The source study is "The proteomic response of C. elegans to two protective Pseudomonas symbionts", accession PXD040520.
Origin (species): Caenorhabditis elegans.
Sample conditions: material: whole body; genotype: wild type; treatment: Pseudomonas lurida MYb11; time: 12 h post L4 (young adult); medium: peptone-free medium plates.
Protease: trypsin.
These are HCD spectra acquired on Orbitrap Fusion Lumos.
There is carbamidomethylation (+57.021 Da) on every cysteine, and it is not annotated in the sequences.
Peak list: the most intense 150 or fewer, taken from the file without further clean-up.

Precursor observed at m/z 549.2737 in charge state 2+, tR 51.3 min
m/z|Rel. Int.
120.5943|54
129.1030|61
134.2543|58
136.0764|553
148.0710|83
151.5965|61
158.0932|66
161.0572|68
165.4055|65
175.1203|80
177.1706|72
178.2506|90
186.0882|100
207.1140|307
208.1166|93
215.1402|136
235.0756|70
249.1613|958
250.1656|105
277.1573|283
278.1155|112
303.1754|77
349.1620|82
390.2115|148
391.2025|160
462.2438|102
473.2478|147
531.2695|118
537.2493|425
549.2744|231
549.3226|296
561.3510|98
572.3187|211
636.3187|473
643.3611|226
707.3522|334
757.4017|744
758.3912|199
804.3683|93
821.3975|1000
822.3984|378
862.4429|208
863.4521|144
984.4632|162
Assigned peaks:
ion	m/z
y8	821.3975
a2	249.1613
y8-CH4SO	757.4017
immonium Y	136.0764
y6	636.3187
y5	537.2493
y8 isotope	822.3984
y7	707.3522
b2	277.1573
precursor 2+	549.2744
y7-CH4SO	643.3611
y6-CH4SO	572.3187
y9	984.4632
b3	391.2025
y4	390.2115
y5-CH4SO	473.2478
internal YN	278.1155
a2 isotope	250.1656
b4	462.2438
internal NA	186.0882
y8-NH3	804.3683
y1	175.1203
y3	303.1754
internal M(ox)S	235.0756
y1-NH3	158.0932
Proposed peptides:
1. LYNAVM(ox)SAGR: 0.99
Modifications: oxidation on M6
Elemental formula: C46H76N14O15S
Matched intensity: 76%
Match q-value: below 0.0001
From protein: Dimethylglycine dehydrogenase, mitochondrial (CELE_Y37E3.17, A0A486WWC6)
Position in protein: 672-681
Protein's organism: Caenorhabditis elegans
Precursor neutral mass: 1096.533 Da
Order not shown by the fragments: A8-G9